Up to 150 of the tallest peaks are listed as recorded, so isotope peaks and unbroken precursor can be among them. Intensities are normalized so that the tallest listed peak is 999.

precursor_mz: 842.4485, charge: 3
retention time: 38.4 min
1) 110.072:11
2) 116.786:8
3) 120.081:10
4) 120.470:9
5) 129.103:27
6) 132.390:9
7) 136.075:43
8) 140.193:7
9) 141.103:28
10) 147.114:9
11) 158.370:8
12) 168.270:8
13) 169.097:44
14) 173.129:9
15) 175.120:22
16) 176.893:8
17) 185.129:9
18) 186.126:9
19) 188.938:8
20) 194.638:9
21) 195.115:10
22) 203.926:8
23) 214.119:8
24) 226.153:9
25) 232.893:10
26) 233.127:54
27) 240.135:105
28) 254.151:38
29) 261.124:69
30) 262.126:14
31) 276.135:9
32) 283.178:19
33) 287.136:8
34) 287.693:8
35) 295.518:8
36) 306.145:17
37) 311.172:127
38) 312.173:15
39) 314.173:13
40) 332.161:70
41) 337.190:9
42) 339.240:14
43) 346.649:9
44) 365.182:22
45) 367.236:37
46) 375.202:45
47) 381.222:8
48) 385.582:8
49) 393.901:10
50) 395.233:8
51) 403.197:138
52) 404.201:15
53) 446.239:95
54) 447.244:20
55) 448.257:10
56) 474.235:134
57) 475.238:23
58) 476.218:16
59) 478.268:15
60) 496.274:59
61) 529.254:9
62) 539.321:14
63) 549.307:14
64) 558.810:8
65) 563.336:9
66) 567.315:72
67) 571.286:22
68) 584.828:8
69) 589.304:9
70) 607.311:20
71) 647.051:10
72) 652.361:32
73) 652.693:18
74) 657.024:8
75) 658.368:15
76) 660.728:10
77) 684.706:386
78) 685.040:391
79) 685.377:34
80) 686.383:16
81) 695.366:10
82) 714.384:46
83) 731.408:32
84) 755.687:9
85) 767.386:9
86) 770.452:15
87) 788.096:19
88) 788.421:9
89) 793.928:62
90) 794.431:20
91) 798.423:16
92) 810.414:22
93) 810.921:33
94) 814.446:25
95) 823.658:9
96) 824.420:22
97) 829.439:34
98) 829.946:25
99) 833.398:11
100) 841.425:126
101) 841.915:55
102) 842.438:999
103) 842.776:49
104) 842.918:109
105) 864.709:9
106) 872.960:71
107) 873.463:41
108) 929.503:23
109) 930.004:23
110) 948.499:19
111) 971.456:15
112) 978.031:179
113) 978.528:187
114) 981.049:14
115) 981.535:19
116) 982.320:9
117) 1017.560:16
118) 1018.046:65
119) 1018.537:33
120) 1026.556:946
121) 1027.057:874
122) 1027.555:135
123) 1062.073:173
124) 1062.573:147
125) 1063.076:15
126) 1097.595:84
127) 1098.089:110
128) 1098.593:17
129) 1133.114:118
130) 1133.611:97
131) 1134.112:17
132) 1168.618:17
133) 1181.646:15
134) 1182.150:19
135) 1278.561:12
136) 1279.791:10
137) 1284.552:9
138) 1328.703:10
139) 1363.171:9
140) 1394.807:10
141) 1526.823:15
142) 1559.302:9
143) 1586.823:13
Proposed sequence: YPAAAPPLSAPNYPTISRPLIC[+57.0215]R
Reliability: firm, 99%
Molecular formula: C115H181N31O31S
Error: -0.9 ppm
Share of listed intensity explained: 58%
Protein's organism: Homo sapiens
Ion assignments: 1026.556 y(18)^2; 1027.057 y(18)^2+i; 978.528 y(17)^2+i; 978.031 y(17)^2; 1062.073 y(19)^2; 1062.573 y(19)^2+i; 403.197 b(4); 1027.555 y(18)^2+2i; 474.235 b(5); 311.172 internal PAAA; 1133.114 y(21)^2; 1098.089 y(20)^2+i; 240.135 internal PAA; 1133.611 y(21)^2+i; 446.239 a(5); 1097.595 y(20)^2; 872.960 y(15)^2; 332.161 b(3); 261.124 b(2); 1018.046 y(18)-NH3^2; 793.928 y(13)^2; 233.127 a(2); 375.202 a(4); 169.097 internal PA; 136.075 imm Y; 873.463 y(15)^2+i; 829.439 y(14)^2; 141.103 internal PA-CO; 829.946 y(14)^2+i; 475.238 b(5)+i; 930.004 y(16)^2+i; 929.503 y(16)^2; 571.286 b(6); 175.120 y(1); 794.431 y(13)^2+i; 447.244 a(5)+i; 1182.150 y(22)^2+i; 788.096 y(22)^3; 1134.112 y(21)^2+2i; 1098.593 y(20)^2+2i; 1017.560 y(18)-H2O^2; 312.173 internal PAAA+i; 404.201 b(4)+i; 1181.646 y(22)^2; 658.368 y(5); 1063.076 y(19)^2+2i; 262.126 b(2)+i; 195.115 internal PP; 214.119 internal AAA

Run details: Taxon: Homo sapiens. Tandem mass spectra were obtained by HCD.